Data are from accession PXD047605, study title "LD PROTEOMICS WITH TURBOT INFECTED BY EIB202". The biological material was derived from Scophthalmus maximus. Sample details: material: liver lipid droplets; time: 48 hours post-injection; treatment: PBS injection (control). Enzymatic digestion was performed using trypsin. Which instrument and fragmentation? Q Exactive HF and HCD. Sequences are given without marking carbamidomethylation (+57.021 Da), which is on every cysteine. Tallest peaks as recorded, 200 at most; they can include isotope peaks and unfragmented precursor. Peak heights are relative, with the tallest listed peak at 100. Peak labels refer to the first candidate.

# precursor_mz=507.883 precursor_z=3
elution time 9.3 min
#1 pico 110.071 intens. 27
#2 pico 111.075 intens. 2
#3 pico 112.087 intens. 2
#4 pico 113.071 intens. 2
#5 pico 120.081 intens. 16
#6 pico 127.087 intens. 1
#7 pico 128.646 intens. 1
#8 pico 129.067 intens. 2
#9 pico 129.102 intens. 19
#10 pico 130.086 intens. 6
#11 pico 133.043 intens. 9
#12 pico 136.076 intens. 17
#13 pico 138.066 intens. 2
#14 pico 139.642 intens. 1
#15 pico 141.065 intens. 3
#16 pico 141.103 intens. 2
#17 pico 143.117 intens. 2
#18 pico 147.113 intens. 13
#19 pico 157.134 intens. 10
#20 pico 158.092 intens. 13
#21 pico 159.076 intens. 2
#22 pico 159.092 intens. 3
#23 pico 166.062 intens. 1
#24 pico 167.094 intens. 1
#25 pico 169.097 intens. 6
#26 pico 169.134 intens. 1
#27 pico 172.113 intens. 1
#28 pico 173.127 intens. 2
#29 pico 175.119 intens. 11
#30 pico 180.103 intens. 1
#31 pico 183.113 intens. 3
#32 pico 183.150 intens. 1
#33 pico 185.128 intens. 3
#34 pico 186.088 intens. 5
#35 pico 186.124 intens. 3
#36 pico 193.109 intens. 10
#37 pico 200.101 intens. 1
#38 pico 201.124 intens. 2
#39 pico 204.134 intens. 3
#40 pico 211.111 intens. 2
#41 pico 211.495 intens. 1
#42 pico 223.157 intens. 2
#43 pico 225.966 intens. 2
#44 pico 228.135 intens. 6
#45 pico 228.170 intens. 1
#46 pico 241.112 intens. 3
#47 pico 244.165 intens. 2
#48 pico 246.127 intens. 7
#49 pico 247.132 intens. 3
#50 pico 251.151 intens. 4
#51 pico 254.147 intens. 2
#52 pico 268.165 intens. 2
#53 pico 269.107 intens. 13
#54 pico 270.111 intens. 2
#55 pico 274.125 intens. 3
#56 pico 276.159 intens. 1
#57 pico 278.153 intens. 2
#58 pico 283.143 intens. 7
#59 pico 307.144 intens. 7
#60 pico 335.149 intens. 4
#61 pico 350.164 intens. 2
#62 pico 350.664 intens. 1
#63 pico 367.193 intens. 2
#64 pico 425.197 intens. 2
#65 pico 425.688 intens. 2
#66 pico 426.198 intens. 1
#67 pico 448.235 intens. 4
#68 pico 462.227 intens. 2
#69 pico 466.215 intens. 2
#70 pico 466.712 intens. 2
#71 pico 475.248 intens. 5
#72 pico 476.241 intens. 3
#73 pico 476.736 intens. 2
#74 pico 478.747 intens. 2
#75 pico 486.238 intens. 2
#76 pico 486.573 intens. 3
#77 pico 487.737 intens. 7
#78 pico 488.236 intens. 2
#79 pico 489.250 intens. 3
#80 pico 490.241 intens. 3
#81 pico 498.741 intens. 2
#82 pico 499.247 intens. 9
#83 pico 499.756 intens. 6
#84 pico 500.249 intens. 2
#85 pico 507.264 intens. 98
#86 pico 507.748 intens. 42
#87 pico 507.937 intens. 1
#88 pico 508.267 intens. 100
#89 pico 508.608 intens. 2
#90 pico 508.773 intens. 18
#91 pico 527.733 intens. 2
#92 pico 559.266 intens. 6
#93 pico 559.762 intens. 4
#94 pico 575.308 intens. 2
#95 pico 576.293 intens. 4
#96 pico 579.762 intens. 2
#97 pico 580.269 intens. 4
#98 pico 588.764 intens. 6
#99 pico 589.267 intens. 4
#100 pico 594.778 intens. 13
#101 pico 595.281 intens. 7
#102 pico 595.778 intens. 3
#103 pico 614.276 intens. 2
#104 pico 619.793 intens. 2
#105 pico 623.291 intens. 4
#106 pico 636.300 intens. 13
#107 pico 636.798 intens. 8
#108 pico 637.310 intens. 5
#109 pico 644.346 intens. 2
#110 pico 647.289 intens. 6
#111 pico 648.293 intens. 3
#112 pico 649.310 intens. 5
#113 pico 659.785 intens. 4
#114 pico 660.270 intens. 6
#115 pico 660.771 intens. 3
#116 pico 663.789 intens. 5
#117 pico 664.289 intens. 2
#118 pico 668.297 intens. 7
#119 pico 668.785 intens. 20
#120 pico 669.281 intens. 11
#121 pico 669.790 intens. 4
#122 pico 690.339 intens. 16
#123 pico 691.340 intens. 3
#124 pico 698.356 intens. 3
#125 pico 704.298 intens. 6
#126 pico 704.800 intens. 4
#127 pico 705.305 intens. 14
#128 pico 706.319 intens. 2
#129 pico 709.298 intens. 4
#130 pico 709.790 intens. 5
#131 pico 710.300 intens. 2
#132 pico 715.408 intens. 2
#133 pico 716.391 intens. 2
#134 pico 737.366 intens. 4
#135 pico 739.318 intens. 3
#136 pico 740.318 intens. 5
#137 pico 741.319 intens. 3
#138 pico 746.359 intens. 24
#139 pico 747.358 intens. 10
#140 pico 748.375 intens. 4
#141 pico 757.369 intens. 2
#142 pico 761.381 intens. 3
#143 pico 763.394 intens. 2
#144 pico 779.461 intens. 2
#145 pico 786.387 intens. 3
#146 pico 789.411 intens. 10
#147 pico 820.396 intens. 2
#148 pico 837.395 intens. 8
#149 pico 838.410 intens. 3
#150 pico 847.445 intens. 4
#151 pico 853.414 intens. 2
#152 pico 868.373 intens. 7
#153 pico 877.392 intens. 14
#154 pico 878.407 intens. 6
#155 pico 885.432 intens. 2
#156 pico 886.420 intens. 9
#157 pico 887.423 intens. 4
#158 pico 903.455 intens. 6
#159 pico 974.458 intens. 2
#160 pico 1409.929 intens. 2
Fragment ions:
  110.071 Imm-H
  111.075 Imm-H isotope
  112.087 Imm-R-NH3
  120.081 Imm-F
  133.043 Imm-C(cam)
  158.092 a2
  175.119 y1
  186.088 b2
  335.149 y2
  448.235 y3
  487.737 y7²⁺
  488.236 y7²⁺ isotope
  559.266 y4-NH3
  576.293 y4
  579.762 y9-H2O²⁺
  588.764 y9²⁺
  589.267 y9²⁺ isotope
  659.785 y10-H2O²⁺
  660.270 y10-NH3²⁺
  660.771 y10-NH3²⁺ isotope
  668.785 y10²⁺
  669.281 y10²⁺ isotope
  690.339 y5
  691.340 y5 isotope
  704.298 y11²⁺
  704.800 y11²⁺ isotope
  837.395 y6
  974.458 y7
Candidate: NACSDHFNQLCR
Reliability: 99%
PTMs: only the fixed ones; Chemical formula: C60H92N22O21S2; Calculated mass: 1520.6249 Da; Backbone bonds with an ion: 10 of 11; Stretches of unproven order: S4-D5